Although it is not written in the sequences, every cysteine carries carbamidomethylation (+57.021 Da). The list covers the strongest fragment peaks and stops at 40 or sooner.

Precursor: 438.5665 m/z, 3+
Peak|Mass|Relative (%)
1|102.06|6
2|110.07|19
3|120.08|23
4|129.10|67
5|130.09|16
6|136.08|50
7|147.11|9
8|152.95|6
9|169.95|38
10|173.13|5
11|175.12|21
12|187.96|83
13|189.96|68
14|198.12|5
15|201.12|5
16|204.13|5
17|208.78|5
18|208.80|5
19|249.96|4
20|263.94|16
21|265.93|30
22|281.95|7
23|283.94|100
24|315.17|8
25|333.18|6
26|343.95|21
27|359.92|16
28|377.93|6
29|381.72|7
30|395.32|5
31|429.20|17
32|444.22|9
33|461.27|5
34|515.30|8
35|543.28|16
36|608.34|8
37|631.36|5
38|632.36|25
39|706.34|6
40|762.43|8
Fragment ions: 102.06 = a1; 120.08 = imm. F; 129.10 = y1-H2O; 130.09 = y1-NH3; 136.08 = imm. Y; 147.11 = y1; 204.13 = y2; 315.17 = y3-H2O; 333.18 = y3; 444.22 = b4; 461.27 = y4; 543.28 = b5; 608.34 = y5; 706.34 = b6
Interpretation: ERGTVYFKEGK - secure
Monoisotopic mass: 1312.6776 Da
Matched intensity: 30%
Bond coverage: 7 of 10
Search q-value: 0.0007
Source protein: Peptidyl-prolyl cis-trans isomerase FKBP4 (FKBP4, Q02790)
Residues whose order the peaks leave open: E1-T4

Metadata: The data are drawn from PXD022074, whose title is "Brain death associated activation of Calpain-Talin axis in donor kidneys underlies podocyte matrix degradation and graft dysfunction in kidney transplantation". The material is from Homo sapiens. Sample conditions: run type: fraction series; material: kidney cortex biopsy, pooled; fraction: gel slice 13. Digestion of the proteins employed trypsin. What were the spectra measured on? Q Exactive HF.